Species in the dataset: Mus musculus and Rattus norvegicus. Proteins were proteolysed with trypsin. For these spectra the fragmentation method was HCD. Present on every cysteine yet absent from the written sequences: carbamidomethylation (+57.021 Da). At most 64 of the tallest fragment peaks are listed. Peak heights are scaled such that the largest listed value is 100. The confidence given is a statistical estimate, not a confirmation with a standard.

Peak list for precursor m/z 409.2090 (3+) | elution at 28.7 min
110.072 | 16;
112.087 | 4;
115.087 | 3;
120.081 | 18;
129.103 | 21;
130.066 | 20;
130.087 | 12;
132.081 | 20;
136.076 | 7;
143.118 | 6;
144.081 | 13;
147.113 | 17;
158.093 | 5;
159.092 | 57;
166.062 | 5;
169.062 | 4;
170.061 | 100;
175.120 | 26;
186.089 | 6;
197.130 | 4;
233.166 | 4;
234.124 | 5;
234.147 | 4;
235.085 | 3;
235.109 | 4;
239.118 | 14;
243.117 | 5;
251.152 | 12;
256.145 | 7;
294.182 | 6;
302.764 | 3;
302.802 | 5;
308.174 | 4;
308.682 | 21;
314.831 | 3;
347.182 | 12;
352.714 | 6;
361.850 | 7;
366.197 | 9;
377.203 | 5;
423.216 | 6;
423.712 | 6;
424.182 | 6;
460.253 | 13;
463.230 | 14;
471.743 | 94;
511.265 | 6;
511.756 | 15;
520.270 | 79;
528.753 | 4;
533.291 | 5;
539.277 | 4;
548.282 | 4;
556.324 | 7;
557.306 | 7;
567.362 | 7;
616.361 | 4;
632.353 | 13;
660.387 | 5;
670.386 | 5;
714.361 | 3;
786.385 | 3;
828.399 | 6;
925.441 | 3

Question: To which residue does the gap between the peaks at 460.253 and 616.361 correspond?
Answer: The spacing of 156.108 matches arginine (R), whose residue mass is 156.101.

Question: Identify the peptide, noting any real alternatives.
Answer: WPPNDRPSTR
Certainty: 99%

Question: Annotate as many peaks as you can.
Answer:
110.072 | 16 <n/a>;
112.087 | 4 <imm. R-NH3>;
115.087 | 3 <n/a>;
120.081 | 18 <n/a>;
129.103 | 21 <n/a>;
130.066 | 20 <n/a>;
130.087 | 12 <n/a>;
132.081 | 20 <n/a>;
136.076 | 7 <n/a>;
143.118 | 6 <n/a>;
144.081 | 13 <n/a>;
147.113 | 17 <n/a>;
158.093 | 5 <y1-NH3>;
159.092 | 57 <imm. W>;
166.062 | 5 <n/a>;
169.062 | 4 <n/a>;
170.061 | 100 <n/a>;
175.120 | 26 <y1>;
186.089 | 6 <n/a>;
197.130 | 4 <n/a>;
233.166 | 4 <n/a>;
234.124 | 5 <n/a>;
234.147 | 4 <n/a>;
235.085 | 3 <n/a>;
235.109 | 4 <n/a>;
239.118 | 14 <n/a>;
243.117 | 5 <n/a>;
251.152 | 12 <n/a>;
256.145 | 7 <a2>;
294.182 | 6 <n/a>;
302.764 | 3 <n/a>;
302.802 | 5 <n/a>;
308.174 | 4 <n/a>;
308.682 | 21 <y5²⁺>;
314.831 | 3 <y8³⁺>;
347.182 | 12 <y9³⁺>;
352.714 | 6 <n/a>;
361.850 | 7 <n/a>;
366.197 | 9 <y6²⁺>;
377.203 | 5 <n/a>;
423.216 | 6 <y7²⁺>;
423.712 | 6 <n/a>;
424.182 | 6 <internal-PPND>;
460.253 | 13 <y4>;
463.230 | 14 <y8-NH3²⁺>;
471.743 | 94 <y8²⁺>;
511.265 | 6 <y9-H2O²⁺>;
511.756 | 15 <y9-NH3²⁺>;
520.270 | 79 <y9²⁺>;
528.753 | 4 <n/a>;
533.291 | 5 <n/a>;
539.277 | 4 <n/a>;
548.282 | 4 <n/a>;
556.324 | 7 <n/a>;
557.306 | 7 <n/a>;
567.362 | 7 <n/a>;
616.361 | 4 <y5>;
632.353 | 13 <n/a>;
660.387 | 5 <n/a>;
670.386 | 5 <n/a>;
714.361 | 3 <y6-NH3>;
786.385 | 3 <n/a>;
828.399 | 6 <y7-NH3>;
925.441 | 3 <n/a>